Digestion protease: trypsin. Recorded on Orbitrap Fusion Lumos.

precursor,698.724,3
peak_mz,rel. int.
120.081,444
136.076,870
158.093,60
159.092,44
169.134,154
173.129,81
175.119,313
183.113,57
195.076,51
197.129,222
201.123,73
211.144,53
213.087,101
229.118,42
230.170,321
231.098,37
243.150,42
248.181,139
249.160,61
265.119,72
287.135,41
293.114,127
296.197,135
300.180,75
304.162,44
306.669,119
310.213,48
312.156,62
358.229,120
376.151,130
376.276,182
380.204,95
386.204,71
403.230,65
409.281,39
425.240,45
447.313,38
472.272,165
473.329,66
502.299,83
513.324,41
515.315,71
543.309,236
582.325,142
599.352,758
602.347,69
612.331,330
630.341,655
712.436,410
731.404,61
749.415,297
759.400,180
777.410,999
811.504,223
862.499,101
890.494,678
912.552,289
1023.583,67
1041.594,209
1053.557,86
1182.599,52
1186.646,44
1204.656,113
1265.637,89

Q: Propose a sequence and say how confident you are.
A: (tmt)-QNASFLYETVLPVVER
Estimated confidence: 99%

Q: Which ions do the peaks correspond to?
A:
120.081  F immonium
136.076  Y immonium
158.093  y(1)-NH3
169.134  internal-PV-CO
173.129  internal-TV-CO
175.119  y(1)
183.113  internal-TV-H2O
197.129  internal-PV
201.123  internal-TV
211.144  internal-LP
213.087  internal-ET-H2O
229.118  internal-VE
230.170  cleaved tag
231.098  internal-ET
265.119  internal-YE-CO
287.135  y(2)-NH3
293.114  internal-YE
296.197  internal-PVV
300.180  y(5)²⁺
304.162  y(2)
310.213  internal-VLP
358.229  b(1)
386.204  y(3)-NH3
403.230  y(3)
409.281  internal-VLPV
425.240  internal-PVVE
472.272  b(2)
502.299  y(4)
515.315  a(3)
543.309  b(3)
582.325  y(5)-NH3
599.352  y(5)
602.347  a(4)
612.331  b(4)-H2O
630.341  b(4)
712.436  y(6)
749.415  a(5)
759.400  b(5)-H2O
777.410  b(5)
811.504  y(7)
862.499  a(6)
890.494  b(6)
912.552  y(8)
1023.583  y(9)-H2O
1041.594  y(9)
1053.557  b(7)
1182.599  b(8)
1186.646  y(10)-H2O
1204.656  y(10)
1265.637  b(9)-H2O

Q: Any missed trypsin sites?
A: No missed cleavages.

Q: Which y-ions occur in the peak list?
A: y1, y2, y3, y4, y5, y6, y7, y8, y9 and y10.

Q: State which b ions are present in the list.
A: b1, b2, b3, b4, b5, b6, b7 and b8.